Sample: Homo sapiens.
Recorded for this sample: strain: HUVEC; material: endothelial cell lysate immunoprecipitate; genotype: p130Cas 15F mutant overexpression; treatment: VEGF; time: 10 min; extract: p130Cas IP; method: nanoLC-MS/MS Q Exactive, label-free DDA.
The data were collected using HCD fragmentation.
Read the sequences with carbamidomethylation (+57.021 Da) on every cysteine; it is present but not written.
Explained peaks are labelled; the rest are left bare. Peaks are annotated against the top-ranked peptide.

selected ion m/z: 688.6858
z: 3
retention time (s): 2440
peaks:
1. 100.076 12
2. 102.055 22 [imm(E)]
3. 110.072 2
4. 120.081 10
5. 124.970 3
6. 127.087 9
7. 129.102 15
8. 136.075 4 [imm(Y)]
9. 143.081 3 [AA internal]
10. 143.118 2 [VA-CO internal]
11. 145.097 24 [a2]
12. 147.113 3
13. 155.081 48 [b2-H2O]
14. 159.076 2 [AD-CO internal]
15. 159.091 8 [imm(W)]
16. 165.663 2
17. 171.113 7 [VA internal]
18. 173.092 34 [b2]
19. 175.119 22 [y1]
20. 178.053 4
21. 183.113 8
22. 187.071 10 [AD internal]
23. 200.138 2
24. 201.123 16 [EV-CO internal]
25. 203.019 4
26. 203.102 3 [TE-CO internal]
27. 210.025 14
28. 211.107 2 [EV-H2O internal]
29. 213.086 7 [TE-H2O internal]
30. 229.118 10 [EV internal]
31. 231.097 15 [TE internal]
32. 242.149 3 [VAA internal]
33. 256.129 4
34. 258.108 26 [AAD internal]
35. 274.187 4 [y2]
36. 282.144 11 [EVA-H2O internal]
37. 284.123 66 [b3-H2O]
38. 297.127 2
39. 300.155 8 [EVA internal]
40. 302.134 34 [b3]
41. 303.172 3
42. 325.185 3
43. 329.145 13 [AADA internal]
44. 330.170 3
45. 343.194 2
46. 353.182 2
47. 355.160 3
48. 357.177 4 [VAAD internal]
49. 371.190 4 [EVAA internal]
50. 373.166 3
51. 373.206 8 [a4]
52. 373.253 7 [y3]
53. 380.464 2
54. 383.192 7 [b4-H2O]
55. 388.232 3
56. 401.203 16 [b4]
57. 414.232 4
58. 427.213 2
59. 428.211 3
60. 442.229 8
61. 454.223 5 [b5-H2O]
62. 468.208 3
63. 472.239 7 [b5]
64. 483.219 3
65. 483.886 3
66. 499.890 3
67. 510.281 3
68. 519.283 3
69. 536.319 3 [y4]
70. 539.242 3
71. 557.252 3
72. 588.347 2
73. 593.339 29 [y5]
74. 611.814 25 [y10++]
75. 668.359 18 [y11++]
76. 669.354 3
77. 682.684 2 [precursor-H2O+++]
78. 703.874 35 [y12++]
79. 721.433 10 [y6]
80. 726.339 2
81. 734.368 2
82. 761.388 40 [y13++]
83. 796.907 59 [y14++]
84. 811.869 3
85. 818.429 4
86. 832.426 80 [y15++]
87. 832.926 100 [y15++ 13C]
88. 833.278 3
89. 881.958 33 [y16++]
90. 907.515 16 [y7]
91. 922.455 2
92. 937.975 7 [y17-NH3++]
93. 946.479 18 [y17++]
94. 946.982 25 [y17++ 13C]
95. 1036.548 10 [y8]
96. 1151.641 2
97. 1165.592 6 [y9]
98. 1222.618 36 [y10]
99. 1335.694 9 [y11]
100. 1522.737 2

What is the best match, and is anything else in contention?
ATEVAADALGEEWKGYVVR
Chance of being right: 0.99
Other candidates: -

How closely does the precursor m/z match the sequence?
The m/z should be 688.6847 in theory, so the error is +1.5 ppm.

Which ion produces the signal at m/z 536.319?
Assignment for m/z 536.319: y4, i.e. the last 4 residues (YVVR), charge 1+.